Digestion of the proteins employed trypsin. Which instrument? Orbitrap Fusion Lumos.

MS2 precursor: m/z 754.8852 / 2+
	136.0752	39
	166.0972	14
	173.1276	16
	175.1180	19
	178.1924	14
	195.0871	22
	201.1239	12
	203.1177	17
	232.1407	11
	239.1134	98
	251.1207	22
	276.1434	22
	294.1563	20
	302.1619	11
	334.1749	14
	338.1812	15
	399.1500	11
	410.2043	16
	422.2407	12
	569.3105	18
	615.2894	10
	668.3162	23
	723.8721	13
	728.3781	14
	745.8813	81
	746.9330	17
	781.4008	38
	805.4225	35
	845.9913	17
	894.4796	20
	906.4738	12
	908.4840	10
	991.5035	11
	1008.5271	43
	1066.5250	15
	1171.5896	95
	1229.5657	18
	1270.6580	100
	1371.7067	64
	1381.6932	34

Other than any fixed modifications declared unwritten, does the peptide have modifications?
Nope.

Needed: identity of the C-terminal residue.
R = arginine.

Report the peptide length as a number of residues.
The peptide is 12 residues long.

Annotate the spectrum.
m/z 136.0752: imm. Y
m/z 173.1276: int. TV-28
m/z 175.1180: y1
m/z 201.1239: int. TV
m/z 239.1134: b2
m/z 338.1812: b3
m/z 615.2894: b5
m/z 668.3162: y5
m/z 745.8813: p-18^2+
m/z 781.4008: y6
m/z 894.4796: y7
m/z 991.5035: y8-17
m/z 1008.5271: y8
m/z 1171.5896: y9
m/z 1270.6580: y10
m/z 1371.7067: y11

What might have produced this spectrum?
1. HTVYNIITNFMR, 0.99

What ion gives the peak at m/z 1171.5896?
mz=1171.5896; ion=y9; description=the last 9 residues (YNIITNFMR), charge 1+

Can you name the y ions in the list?
y1, y5, y6, y7, y8, y9, y10 and y11.